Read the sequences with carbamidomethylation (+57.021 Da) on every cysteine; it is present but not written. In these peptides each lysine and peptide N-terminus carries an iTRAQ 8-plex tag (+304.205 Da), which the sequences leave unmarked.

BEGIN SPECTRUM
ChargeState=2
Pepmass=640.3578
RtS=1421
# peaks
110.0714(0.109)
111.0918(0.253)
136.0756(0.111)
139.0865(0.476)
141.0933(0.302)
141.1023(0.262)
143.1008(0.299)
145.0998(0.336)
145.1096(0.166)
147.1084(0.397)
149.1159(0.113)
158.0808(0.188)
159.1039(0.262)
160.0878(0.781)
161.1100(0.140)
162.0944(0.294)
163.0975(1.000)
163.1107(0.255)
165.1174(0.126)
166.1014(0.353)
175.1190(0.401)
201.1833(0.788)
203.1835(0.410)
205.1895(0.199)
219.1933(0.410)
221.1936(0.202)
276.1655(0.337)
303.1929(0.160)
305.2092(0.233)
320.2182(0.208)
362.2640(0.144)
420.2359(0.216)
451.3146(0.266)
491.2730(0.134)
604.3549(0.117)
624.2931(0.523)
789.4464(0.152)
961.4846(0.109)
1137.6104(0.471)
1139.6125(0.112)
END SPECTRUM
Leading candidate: GEILASETR
Estimated confidence: 0.90
Other contenders: none
Modifications: only the fixed ones
Molecular formula: C47[13C]7H94N15[15N]O19
Calculated monoisotopic mass: 1278.7086 Da
Precursor error: -5.9 ppm
Explained intensity: 12%
Bond coverage: 4 of 8
Organism: Microcystis aeruginosa
Order not fixed by the main ion series: G1-E2, L4-E7
Marked peaks: {"y1": 175.1190, "y2": 276.1655, "cleaved tag": 305.2092, "y7": 789.4464, "b2": 491.2730, "b3": 604.3549}

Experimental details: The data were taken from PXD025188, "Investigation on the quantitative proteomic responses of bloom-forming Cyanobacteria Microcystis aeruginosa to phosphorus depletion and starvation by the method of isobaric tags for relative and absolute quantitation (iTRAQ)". This sample is of Microcystis aeruginosa origin. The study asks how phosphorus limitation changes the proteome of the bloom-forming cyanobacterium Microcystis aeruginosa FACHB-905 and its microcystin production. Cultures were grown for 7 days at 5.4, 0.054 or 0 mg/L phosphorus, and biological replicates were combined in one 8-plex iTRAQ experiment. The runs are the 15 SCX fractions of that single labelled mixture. The proteins underwent trypsin digestion. How were the spectra acquired? On Q Exactive HF, using HCD.